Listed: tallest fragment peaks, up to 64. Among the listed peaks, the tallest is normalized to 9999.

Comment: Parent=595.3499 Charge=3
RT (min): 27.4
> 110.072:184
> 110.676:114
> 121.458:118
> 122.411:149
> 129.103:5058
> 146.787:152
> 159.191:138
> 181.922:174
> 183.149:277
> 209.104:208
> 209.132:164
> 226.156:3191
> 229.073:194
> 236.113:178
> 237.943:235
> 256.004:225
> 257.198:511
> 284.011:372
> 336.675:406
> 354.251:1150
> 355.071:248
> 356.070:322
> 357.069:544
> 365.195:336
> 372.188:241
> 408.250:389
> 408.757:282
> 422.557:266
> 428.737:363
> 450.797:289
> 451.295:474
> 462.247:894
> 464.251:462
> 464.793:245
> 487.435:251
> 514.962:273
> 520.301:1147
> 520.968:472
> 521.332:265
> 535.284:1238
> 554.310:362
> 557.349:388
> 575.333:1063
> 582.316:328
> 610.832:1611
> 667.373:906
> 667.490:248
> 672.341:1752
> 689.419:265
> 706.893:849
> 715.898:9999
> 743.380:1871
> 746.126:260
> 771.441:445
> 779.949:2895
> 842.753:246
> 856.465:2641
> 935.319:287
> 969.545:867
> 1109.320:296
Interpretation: PKKPIGGHILAHASTTR (prob. 99%)
Modified residues: none; Elemental formula: C79H134N26O21; Theoretical neutral mass: 1783.0217 Da; Mass error: +3.5 ppm; Protein match: Meiotic recombination protein DMC1/LIM15 homolog (DMC1, Q14565)
Ion assignments:
* 464.251 = y4
* 535.284 = y5 +A
* 672.341 = y6 +H
* 336.675 = y6²⁺
* 743.380 = y7 +A
* 372.188 = y7²⁺
* 856.465 = y8 +L
* 428.737 = y8²⁺
* 969.545 = y9 +I
* 582.316 = y11²⁺ +GH
* 610.832 = y12²⁺ +G
* 667.373 = y13²⁺ +I
* 715.898 = y14²⁺ +P
* 779.949 = y15²⁺ +K
* 520.301 = y15³⁺
* 226.156 = b2 +PK
* 354.251 = b3 +K
* 451.295 = b4 +P
* 408.250 = b8²⁺
* 464.793 = b9²⁺ +I
* 521.332 = b10²⁺ +L
* 706.893 = y14-H2O²⁺
* 771.441 = y15-NH3²⁺
* 209.132 = b2-NH3
* 209.104 = AH internal
* 257.198 = KK internal
* 365.195 = IGGH internal
* 462.247 = PIGGH internal
* 575.333 = PIGGHI internal
* 110.072 = imm H

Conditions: Sample organism: Homo sapiens. Note that fragmentation was by HCD.